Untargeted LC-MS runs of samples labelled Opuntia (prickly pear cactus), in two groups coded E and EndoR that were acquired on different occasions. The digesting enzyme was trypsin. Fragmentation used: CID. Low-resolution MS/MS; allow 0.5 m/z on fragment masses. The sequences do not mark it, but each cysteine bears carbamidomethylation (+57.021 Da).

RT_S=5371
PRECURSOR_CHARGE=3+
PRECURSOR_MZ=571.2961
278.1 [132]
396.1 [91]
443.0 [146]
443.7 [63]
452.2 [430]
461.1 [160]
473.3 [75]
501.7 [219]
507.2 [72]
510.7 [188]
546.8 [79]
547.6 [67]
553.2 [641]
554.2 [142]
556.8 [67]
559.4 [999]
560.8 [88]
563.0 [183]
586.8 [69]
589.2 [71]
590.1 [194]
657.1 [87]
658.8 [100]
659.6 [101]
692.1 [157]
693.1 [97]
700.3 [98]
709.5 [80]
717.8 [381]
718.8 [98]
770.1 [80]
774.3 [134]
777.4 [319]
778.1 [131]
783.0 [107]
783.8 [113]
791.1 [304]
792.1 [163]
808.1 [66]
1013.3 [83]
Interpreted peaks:
278.1 y2
452.2 b10-H2O^2
461.1 b10^2
501.7 b11-H2O^2
510.7 b11^2
546.8 y9^2
563.0 y4
692.1 y5
717.8 b14^2
777.4 y14^2
783.8 b15^2
791.1 y6
792.1 y6 M+1
808.1 b9
Match: SATGFGVSTLVEWVMK - 90%
PTMs: none
Molecular formula: C78H122N18O23S
Cleavages seen: 8 of 15
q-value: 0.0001